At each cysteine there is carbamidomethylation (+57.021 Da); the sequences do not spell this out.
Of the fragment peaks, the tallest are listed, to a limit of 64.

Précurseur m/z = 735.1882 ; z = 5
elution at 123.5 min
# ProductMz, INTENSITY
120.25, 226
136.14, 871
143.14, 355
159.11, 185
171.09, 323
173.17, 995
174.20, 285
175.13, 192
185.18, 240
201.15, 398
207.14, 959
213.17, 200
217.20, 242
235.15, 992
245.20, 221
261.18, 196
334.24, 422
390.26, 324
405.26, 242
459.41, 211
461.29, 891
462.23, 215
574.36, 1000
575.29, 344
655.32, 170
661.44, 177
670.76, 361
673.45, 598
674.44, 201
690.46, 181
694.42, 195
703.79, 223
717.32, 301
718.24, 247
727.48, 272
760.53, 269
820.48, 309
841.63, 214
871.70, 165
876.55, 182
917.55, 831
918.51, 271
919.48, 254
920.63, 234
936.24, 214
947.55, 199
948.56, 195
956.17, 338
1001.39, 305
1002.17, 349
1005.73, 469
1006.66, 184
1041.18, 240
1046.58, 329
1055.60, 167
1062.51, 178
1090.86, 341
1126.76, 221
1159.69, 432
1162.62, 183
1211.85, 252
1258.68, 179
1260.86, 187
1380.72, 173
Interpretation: AYVAVNDSGVHQLISHWLNTHAVIEPFVIATNR
Est. probability: 90%
PTMs: none
Precursor mass error: +1.0 ppm
Cleavages seen: 15 of 32
Protein match: Linoleate 9S-lipoxygenase A (LOX1.1, P38415)
Organism: Solanum lycopersicum
Fragment assignments:
ion	m/z
y1	175.13
y3	390.26
y4	461.29
y5	574.36
y6	673.45
y7	820.48
y8	917.55
y8^2	459.41
y9	1046.58
y10	1159.69
y11	1258.68
y15^2	841.63
y17^3	661.44
b2	235.15
b3	334.24
b4	405.26
b24^3	876.55
b2-18	217.20
a2	207.14
imm(F)	120.25
imm(Y)	136.14
imm(W)	159.11
y4 M+1	462.23
y5 M+1	575.29
y6 M+1	674.44
y8 M+1	918.51

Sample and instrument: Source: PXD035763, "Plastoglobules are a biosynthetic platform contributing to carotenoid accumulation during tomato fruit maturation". Organism(s): Solanum lycopersicum. The sample: strain: Micro-Tom; material: fruit plastoglobules. Digestion was done with trypsin. Instrument for these spectra: Orbitrap Exploris 480. Fragment tolerance: 0.5 m/z.